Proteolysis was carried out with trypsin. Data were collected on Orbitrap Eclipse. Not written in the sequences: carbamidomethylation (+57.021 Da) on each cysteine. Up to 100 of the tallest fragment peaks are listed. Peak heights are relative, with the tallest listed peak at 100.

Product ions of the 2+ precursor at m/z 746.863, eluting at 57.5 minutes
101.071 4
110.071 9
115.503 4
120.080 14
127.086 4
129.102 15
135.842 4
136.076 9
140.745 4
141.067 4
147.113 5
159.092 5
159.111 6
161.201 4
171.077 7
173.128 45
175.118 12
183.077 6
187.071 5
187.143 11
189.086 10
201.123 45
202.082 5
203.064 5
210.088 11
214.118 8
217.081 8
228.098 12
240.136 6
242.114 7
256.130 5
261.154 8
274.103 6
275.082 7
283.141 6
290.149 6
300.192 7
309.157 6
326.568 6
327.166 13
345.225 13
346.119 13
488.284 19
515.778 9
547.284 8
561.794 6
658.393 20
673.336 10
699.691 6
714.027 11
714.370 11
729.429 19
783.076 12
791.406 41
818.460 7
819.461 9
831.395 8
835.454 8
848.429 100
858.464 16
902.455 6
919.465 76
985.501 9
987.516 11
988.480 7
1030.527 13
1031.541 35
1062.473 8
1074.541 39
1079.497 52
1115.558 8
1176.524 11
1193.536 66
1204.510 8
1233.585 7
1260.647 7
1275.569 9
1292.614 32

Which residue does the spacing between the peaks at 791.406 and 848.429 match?
The peaks are 57.023 apart, matching glycine (G) with residue mass 57.021.

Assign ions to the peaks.
* 848.429 = y8
* 919.465 = y9
* 1193.536 = y11
* 1079.497 = y10
* 173.128 = a2
* 201.123 = b2
* 791.406 = y7
* 1292.614 = y12
* 120.080 = F immonium
* 345.225 = y3
* 346.119 = int(NCA)
* 175.118 = y1
* 1176.524 = y11-17
* 1275.569 = y12-17
* 214.118 = int(VN)
* 1062.473 = y10-17
* 831.395 = y8-17
* 547.284 = y5
* 275.082 = int(NC)
* 300.192 = b3
* 274.103 = int(SDA)
* 187.071 = int(DA)

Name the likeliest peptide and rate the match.
1. TVVNCAGPFSDAVR - confident, 99%

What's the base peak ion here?
The peak at m/z 848.429 is y8: the last 8 residues (GPFSDAVR), charge 1+.

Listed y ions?
y1, y3, y5, y7, y8, y9, y10, y11 and y12.

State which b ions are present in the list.
b2 and b3.